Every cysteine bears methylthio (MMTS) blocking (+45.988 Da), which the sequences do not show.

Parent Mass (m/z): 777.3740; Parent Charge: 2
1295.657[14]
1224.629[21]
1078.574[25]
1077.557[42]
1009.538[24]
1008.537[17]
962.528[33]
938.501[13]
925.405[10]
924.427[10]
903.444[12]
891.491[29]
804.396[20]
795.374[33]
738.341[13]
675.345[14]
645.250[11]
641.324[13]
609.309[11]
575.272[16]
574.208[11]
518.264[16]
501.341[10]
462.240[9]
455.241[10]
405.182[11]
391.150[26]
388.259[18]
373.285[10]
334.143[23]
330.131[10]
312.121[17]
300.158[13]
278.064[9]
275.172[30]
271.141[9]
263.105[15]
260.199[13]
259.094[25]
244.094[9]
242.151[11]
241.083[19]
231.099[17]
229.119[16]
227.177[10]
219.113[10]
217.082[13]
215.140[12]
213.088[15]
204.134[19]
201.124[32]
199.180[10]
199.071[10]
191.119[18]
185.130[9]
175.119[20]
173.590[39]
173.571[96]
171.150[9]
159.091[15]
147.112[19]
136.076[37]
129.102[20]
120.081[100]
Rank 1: EEAFDAICQLIAGK (prob. 99%)
Formula: C67H108N16O22S2 | Monoisotopic mass: 1552.7266 Da | Mass error: +4.4 ppm | Intensity explained: 44% | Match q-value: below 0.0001 | Residues the ladder does not order: I7-Q9
Peak annotations: 120.081: imm. F; 129.102: y1-H2O; 147.112: y1; 204.134: y2; 231.099: a2; 241.083: b2-H2O; 242.151: int. IAG; 259.094: b2; 275.172: y3; 300.158: int. DAI; 312.121: b3-H2O; 330.131: b3; 334.143: int. AFD; 388.259: y4; 391.150: int. ICQ; 405.182: int. AFDA; 501.341: y5; 574.208: b5-H2O; 645.250: b6-H2O; 891.491: y8; 962.528: y9; 1077.557: y10; 1224.629: y11; 1295.657: y12

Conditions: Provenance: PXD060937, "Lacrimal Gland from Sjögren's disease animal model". The sample derives from Mus musculus. The sample: material: lacrimal gland; strain: NOR/LtJ (NOD-derived); health: Sjögren's disease model (dry eye); time: 38 weeks of age; extract: urea lysate, S-Trap tryptic digest. Peptides were generated by digestion with trypsin. The spectra come from Orbitrap Fusion ETD, and fragmentation was by HCD.